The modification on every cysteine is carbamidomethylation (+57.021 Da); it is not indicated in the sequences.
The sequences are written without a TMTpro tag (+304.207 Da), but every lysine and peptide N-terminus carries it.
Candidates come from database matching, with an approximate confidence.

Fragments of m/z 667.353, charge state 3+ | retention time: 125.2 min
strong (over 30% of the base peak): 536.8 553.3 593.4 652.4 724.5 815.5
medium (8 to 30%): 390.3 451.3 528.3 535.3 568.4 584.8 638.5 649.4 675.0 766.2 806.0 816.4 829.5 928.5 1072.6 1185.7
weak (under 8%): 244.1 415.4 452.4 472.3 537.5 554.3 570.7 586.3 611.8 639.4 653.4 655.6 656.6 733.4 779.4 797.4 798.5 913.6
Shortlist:
- TFLYNELYVYNTR - high
Modified residues: only the fixed ones
Formula: C88[13C]7H139N19[15N]2O26
Calculated monoisotopic mass: 1999.0376 Da
Precursor neutral mass: 1999.037 Da
Peak annotations: 390.3 -> y3+, 415.4 -> b4++, 472.3 -> b5++, 535.3 -> y4-H2O+ or b2-H2O+, 536.8 -> b6++, 553.3 -> y4+ or b2+, 586.3 -> y9++, 593.4 -> b7++, 638.5 -> a3+, 652.4 -> y5+, 653.4 -> y5+ 13C, 675.0 -> b8++, 724.5 -> y11++ or b9++, 806.0 -> b10++, 815.5 -> y6+, 816.4 -> y6+ 13C, 829.5 -> b4+, 913.6 -> b12++, 928.5 -> y7+, 1072.6 -> b6+, 1185.7 -> b7+

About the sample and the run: Sample organism: Homo sapiens. Sample details: strain: HEK293T; material: cell lysate, soluble fraction after heating; treatment: thermal gradient 42-62 °C (PISA); fraction: 2. The peptides result from digestion with trypsin. Acquisition: CID on Orbitrap Eclipse. Low-resolution MS/MS; allow 0.5 m/z on fragment masses.